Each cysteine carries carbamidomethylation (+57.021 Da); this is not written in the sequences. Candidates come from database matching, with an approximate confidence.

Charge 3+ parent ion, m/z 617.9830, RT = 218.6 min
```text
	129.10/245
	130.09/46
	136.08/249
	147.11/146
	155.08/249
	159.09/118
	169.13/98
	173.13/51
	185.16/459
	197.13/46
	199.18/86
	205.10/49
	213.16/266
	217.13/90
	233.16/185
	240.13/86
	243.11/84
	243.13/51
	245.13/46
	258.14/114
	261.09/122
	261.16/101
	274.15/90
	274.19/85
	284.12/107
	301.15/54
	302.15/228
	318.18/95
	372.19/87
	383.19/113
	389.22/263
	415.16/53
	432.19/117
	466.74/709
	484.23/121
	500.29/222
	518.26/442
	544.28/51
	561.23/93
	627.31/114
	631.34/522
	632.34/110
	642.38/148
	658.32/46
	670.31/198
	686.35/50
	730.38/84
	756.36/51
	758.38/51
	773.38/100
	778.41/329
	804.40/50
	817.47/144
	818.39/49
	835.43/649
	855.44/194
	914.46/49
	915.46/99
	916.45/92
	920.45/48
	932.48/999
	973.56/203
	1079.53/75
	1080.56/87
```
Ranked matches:
1. (carb)-VLMEKEFPGFLENQK [0.98]
PTMs: carbamylation on the N-terminus; Molecular formula: C84H130N20O25S; Share of listed intensity explained: 63%; Species: Homo sapiens; Neutral mass: 1850.927 Da; Order not shown by the fragments: L2-E6, N13-Q14
Assignments:
| m/z | ion |
|---|---|
| 129.10 | y1-H2O |
| 130.09 | y1-NH3 |
| 147.11 | y1 |
| 155.08 | int. PG |
| 205.10 | int. GF |
| 217.13 | int. LM-CO |
| 233.16 | int. FL-CO |
| 243.11 | int. NQ |
| 243.13 | int. LE |
| 245.13 | int. LM |
| 258.14 | y2-NH3 |
| 261.09 | int. ME |
| 261.16 | int. FL |
| 302.15 | int. FPG |
| 318.18 | int. GFL |
| 372.19 | y3-NH3 |
| 389.22 | y3 |
| 466.74 | y8^2 |
| 518.26 | y4 |
| 544.28 | int. PGFLE |
| 627.31 | b5-NH3 |
| 631.34 | y5 |
| 658.32 | int. PGFLEN |
| 756.36 | b6-NH3 |
| 773.38 | b6 |
| 778.41 | y6 |
| 835.43 | y7 |
| 855.44 | y14^2 |
| 915.46 | y8-NH3 |
| 920.45 | b7 |
| 932.48 | y8 |

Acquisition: The sample originates from Homo sapiens. The sample: strain: LoVo. Proteolytic enzyme: trypsin. Fragmentation technique: HCD.